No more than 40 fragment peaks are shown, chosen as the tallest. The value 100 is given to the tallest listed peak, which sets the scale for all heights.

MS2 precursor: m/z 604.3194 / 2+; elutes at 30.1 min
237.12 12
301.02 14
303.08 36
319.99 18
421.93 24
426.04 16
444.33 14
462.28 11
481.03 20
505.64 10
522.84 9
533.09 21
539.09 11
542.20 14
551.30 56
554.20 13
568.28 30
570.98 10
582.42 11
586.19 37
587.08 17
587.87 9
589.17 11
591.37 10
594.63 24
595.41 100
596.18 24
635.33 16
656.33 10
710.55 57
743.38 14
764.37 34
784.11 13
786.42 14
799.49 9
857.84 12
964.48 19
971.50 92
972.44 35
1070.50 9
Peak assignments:
m/z 444.33: y4
m/z 656.33: y6
m/z 743.38: y7
m/z 971.50: y9
m/z 1070.50: y10
m/z 237.12: b2
m/z 764.37: b7
m/z 964.48: b9
m/z 595.41: parent-H2O++
m/z 972.44: y9 iso1
Plausible peptides:
#1 HVDISPDVTPK: 0.99
Mods: none
Formula: C53H86N14O18
Theoretical neutral mass: 1206.6245 Da
Share of listed intensity explained: 37%
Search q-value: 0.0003
Observed mass: 1206.624 Da

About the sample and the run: Proteins were proteolysed with trypsin. The data were collected using CID fragmentation. Fragment m/z values are accurate only to about 0.5.